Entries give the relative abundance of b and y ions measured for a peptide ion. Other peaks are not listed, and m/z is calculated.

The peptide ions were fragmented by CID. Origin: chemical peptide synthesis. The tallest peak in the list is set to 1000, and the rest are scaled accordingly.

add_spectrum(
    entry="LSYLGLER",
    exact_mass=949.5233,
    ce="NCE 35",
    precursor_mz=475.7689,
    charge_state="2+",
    moz=[175.119, 201.123, 294.179, 304.162, 364.187, 375.711, 417.246, 419.227, 474.267, 534.292, 587.351, 647.376, 750.414, 776.419, 837.446],
    h=[132, 264, 4, 107, 393, 301, 124, 17, 1, 62, 423, 47, 1000, 31, 191],
    annotation=["y1", "b2", "y5++", "y2", "b3", "y6++", "y3", "y7++", "y4", "b5", "y5", "b6", "y6", "b7", "y7"]
)

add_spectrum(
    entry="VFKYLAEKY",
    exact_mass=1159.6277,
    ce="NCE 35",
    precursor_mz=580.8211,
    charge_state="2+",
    moz=[182.081, 247.144, 310.176, 312.174, 375.239, 426.237, 439.219, 457.753, 490.284, 510.256, 531.287, 538.302, 623.340, 651.386, 722.424, 786.403, 851.466, 914.498, 979.561, 1061.567],
    h=[81, 213, 275, 9, 104, 6, 160, 857, 250, 389, 632, 303, 458, 361, 240, 1000, 722, 714, 212, 79],
    annotation=["y1", "b2", "y2", "y5++", "b3", "b7++", "y3", "y7++", "b8++", "y4", "y8++", "b4", "y5", "b5", "b6", "y6", "b7", "y7", "b8", "y8"]
)

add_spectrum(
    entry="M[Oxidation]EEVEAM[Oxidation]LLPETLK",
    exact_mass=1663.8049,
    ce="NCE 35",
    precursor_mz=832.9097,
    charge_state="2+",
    moz=[260.197, 277.085, 361.245, 406.128, 407.258, 490.287, 505.196, 516.294, 587.340, 630.349, 634.239, 700.424, 705.276, 759.392, 813.508, 852.311, 960.543, 965.395, 1031.581, 1078.479, 1160.623, 1175.532, 1259.692, 1304.575, 1388.734, 1405.623, 1517.777, 1518.707],
    h=[8, 19, 29, 64, 10, 14, 57, 3, 1000, 9, 45, 167, 47, 32, 69, 32, 76, 131, 124, 645, 173, 18, 67, 24, 26, 16, 5, 28],
    annotation=["y2", "b2", "y3", "b3", "y7++", "y4", "b4", "y9++", "y5", "y11++", "b5", "y6", "b6", "y13++", "y7", "b7", "y8", "b8", "y9", "b9", "y10", "b10", "y11", "b11", "y12", "b12", "y13", "b13"]
)

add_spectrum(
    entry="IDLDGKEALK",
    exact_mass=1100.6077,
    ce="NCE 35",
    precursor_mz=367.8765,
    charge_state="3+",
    moz=[147.113, 166.121, 229.118, 260.197, 321.676, 323.200, 331.234, 342.202, 380.714, 386.198, 421.716, 437.256, 457.229, 460.277, 478.258, 494.769, 514.251, 588.372, 642.346, 645.393, 760.420, 771.388, 842.425],
    h=[45, 4, 180, 28, 22, 869, 318, 22, 61, 9, 54, 604, 192, 41, 16, 1000, 4, 6, 1, 25, 11, 3, 14],
    annotation=["y1", "y3++", "b2", "y2", "b6++", "y6++", "y3", "b3", "y7++", "b7++", "b8++", "y8++", "b4", "y4", "b9++", "y9++", "b5", "y5", "b6", "y6", "y7", "b7", "b8"]
)

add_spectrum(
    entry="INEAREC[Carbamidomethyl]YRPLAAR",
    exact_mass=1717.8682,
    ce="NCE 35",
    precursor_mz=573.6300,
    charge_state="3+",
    moz=[175.119, 215.642, 228.134, 246.156, 264.169, 317.193, 342.219, 357.177, 357.182, 423.751, 428.214, 430.277, 437.198, 503.766, 527.330, 568.287, 584.315, 596.780, 645.306, 646.338, 681.857, 683.431, 701.848, 713.358, 746.378, 772.886, 803.399, 846.494, 873.388, 1006.525, 1036.452, 1192.553, 1289.606],
    h=[112, 6, 80, 27, 39, 62, 37, 59, 59, 122, 35, 49, 21, 797, 903, 252, 80, 471, 23, 34, 23, 13, 37, 227, 82, 1000, 38, 8, 48, 1, 39, 4, 2],
    annotation=["y1", "y4++", "b2", "y2", "y5++", "y3", "y6++", "b3", "b6++", "y7++", "b4", "y4", "b7++", "y8++", "y5", "y9++", "b5", "b9++", "b10++", "y10++", "y11++", "y6", "b11++", "b6", "y12++", "b13++", "y13++", "y7", "b7", "y8", "b8", "b9", "b10"]
)

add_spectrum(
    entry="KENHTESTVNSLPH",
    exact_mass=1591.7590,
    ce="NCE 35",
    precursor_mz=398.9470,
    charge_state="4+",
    moz=[127.068, 156.077, 170.420, 183.610, 204.103, 227.126, 247.117, 253.130, 255.127, 258.145, 276.128, 284.148, 305.651, 309.810, 333.682, 342.833, 366.214, 370.172, 372.188, 380.848, 384.206, 409.858, 413.688, 447.553, 453.246, 464.212, 479.904, 488.895, 492.243, 509.247, 513.746, 567.289, 570.768, 610.294, 611.297, 614.284, 666.357, 668.318, 670.826, 739.337, 767.405, 826.369, 927.417],
    h=[1, 318, 4, 47, 1, 52, 14, 220, 41, 67, 63, 635, 45, 47, 429, 275, 132, 54, 37, 512, 82, 145, 36, 136, 301, 1000, 94, 95, 28, 29, 1000, 428, 171, 11, 5, 37, 2, 11, 3, 7, 2, 10, 14],
    annotation=["y2++", "y1", "b4+++", "y3++", "b5+++", "y4++", "b6+++", "y2", "b4++", "b2", "b7+++", "y5++", "b5++", "b8+++", "y6++", "b9+++", "y3", "b6++", "b3", "b10+++", "y7++", "b11+++", "b7++", "b12+++", "y4", "b8++", "b13+++", "y13+++", "y9++", "b4", "b9++", "y5", "b10++", "b5", "y11++", "b11++", "y6", "y12++", "b12++", "b6", "y7", "b7", "b8"]
)

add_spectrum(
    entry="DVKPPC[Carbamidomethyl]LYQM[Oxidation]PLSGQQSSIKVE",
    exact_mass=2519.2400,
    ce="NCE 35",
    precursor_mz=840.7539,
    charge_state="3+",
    moz=[247.129, 343.198, 375.224, 440.250, 487.244, 488.259, 488.308, 531.775, 537.303, 551.273, 575.340, 588.317, 624.791, 636.843, 662.372, 673.318, 697.334, 710.361, 729.860, 773.376, 774.390, 790.430, 801.886, 810.418, 855.922, 865.916, 912.464, 918.489, 929.945, 973.461, 973.481, 975.511, 1016.977, 1041.006, 1062.543, 1073.519, 1101.540, 1175.627, 1187.101, 1203.114, 1248.575, 1272.679, 1419.715, 1458.712, 1545.744, 1547.773, 1730.824, 1823.921],
    h=[52, 99, 478, 41, 39, 109, 109, 42, 12, 56, 164, 13, 297, 603, 222, 56, 133, 448, 315, 214, 323, 167, 32, 220, 135, 61, 54, 42, 70, 221, 221, 417, 230, 62, 455, 1000, 126, 46, 139, 18, 234, 539, 87, 42, 8, 15, 8, 3],
    annotation=["y2", "b3", "y3", "b4", "b8++", "y9++", "y4", "y10++", "b5", "b9++", "y5", "y11++", "b10++", "y12++", "y6", "b11++", "b6", "y13++", "b12++", "b13++", "y14++", "y7", "b14++", "b7", "y15++", "b15++", "y16++", "y8", "b16++", "b17++", "b8", "y9", "b18++", "y18++", "y10", "b19++", "b9", "y11", "b21++", "y21++", "b10", "y12", "y13", "b12", "b13", "y14", "b15", "y16"]
)

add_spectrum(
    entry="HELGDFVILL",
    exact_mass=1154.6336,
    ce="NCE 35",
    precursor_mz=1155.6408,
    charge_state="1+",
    moz=[380.193, 437.214, 457.338, 552.241, 699.310, 719.434, 776.455, 798.378, 889.539, 911.462, 1018.582, 1024.546],
    h=[9, 7, 5, 99, 111, 2, 3, 418, 30, 889, 5, 1000],
    annotation=["b3", "b4", "y4", "b5", "b6", "y6", "y7", "b7", "y8", "b8", "y9", "b9"]
)

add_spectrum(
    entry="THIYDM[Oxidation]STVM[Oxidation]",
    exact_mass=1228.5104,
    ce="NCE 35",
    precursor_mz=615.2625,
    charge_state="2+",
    moz=[239.114, 265.122, 352.198, 366.169, 389.165, 453.201, 483.205, 515.261, 532.740, 564.739, 600.237, 630.288, 715.264, 777.324, 864.356, 878.327, 965.403, 991.411, 1064.472],
    h=[19, 182, 42, 43, 5, 106, 10, 163, 140, 11, 50, 53, 81, 170, 89, 31, 224, 24, 1000],
    annotation=["b2", "y2", "b3", "y3", "b6++", "y4", "b8++", "b4", "b9++", "y9++", "y5", "b5", "y6", "b6", "b7", "y7", "b8", "y8", "b9"]
)

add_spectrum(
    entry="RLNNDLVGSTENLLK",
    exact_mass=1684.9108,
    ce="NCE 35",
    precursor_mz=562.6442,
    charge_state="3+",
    moz=[187.144, 192.621, 244.166, 260.197, 270.192, 307.156, 359.211, 363.698, 373.281, 384.235, 402.727, 413.233, 431.237, 441.743, 480.772, 485.259, 487.324, 498.278, 535.783, 537.314, 594.827, 600.304, 613.305, 616.366, 657.326, 713.868, 717.414, 726.389, 765.412, 770.410, 804.446, 825.458, 861.468, 882.479, 960.536, 969.511, 1073.620, 1199.601],
    h=[3, 1, 4, 53, 7, 54, 13, 269, 14, 20, 55, 1000, 192, 192, 337, 94, 67, 12, 80, 27, 1, 37, 260, 120, 29, 208, 108, 710, 2, 444, 104, 319, 676, 43, 112, 4, 1, 1],
    annotation=["y3++", "b3++", "y4++", "y2", "b2", "b5++", "y6++", "b6++", "y3", "b3", "y7++", "b7++", "y8++", "b8++", "y9++", "b9++", "y4", "b4", "b10++", "y10++", "y11++", "b11++", "b5", "y5", "b12++", "b13++", "y6", "b6", "y14++", "b14++", "y7", "b7", "y8", "b8", "y9", "b9", "y10", "b11"]
)

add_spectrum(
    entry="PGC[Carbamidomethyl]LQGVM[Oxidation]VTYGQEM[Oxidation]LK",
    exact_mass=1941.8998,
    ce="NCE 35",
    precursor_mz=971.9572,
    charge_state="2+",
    moz=[315.112, 407.232, 428.196, 493.237, 536.275, 542.771, 556.255, 613.276, 616.289, 664.333, 694.333, 712.345, 721.355, 758.363, 814.905, 859.380, 884.418, 894.920, 923.431, 958.448, 985.466, 1059.496, 1084.534, 1222.559, 1231.570, 1279.581, 1330.638, 1387.660, 1407.640, 1515.718, 1536.682, 1628.802, 1683.718, 1796.802, 1845.854],
    h=[229, 121, 208, 11, 218, 15, 435, 99, 19, 98, 64, 584, 634, 43, 60, 277, 556, 198, 54, 451, 706, 251, 485, 273, 861, 45, 184, 1000, 118, 199, 100, 53, 31, 49, 1],
    annotation=["b3", "y3", "b4", "y8++", "y4", "y9++", "b5", "b6", "y10++", "y5", "y12++", "b7", "y6", "y13++", "y14++", "b8", "y7", "y15++", "y16++", "b9", "y8", "b10", "y9", "b11", "y10", "b12", "y11", "y12", "b13", "y13", "b14", "y14", "b15", "b16", "y16"]
)